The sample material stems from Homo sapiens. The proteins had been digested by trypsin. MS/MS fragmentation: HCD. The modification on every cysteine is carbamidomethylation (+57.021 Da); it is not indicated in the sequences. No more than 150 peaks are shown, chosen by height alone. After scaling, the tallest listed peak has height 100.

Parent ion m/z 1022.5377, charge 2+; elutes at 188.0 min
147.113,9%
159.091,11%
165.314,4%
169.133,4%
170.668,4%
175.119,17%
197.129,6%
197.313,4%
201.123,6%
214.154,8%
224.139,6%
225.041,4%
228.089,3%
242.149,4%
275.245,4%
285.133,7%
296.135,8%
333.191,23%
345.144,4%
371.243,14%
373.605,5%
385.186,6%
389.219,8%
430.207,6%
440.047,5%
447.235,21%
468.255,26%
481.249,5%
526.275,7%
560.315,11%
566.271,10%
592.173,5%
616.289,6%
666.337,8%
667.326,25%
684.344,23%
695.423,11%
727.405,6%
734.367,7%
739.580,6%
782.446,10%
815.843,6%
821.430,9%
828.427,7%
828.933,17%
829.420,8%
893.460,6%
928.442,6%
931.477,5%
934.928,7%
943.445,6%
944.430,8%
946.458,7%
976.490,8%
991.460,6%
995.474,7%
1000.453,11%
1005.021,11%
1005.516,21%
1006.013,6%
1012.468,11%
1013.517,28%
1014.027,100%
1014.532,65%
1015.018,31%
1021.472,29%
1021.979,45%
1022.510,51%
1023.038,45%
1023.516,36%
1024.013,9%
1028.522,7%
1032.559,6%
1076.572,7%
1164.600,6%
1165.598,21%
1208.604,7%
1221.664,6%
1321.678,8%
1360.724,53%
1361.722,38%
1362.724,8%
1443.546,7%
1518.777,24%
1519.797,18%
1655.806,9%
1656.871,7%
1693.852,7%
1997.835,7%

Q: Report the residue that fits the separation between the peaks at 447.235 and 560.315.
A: Gap: 113.080 | Match: leucine or isoleucine (L/I) | Residue mass: 113.084

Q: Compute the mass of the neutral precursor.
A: 2043.061 Da, which is the difference m/z − 1.00728 multiplied by 2.

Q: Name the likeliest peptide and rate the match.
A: QLFHGTPVTIENFLNWK
Reliability: very strong, 99%

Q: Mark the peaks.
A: 147.113 is y(1), 333.191 is y(2), 447.235 is y(3), 560.315 is y(4), 821.430 is y(6), 1164.600 is y(9), 1360.724 is y(11), 1518.777 is y(13), 828.427 is y(14)²⁺, 242.149 is b(2), 389.219 is b(3), 526.275 is b(4), 684.344 is b(6), 430.207 is y(3)-NH3, 893.460 is y(15)-NH3²⁺, 224.139 is b(2)-H2O, 566.271 is b(5)-NH3, 666.337 is b(6)-H2O, 667.326 is b(6)-NH3, 1076.572 is b(10)-H2O, 734.367 is b(13)-NH3²⁺, 1693.852 is b(15)-H2O, 214.154 is a(2), 1013.517 is precursor-H2O²⁺, 1014.027 is precursor-NH3²⁺, 169.133 is internal-PV-CO, 197.129 is internal-PV, 201.123 is internal-VT, 285.133 is internal-FH, 296.135 is internal-HGT, 159.091 is W immonium, 1014.532 is precursor-NH3²⁺ M+1, 1361.722 is y(11) M+1, 1362.724 is y(11) M+2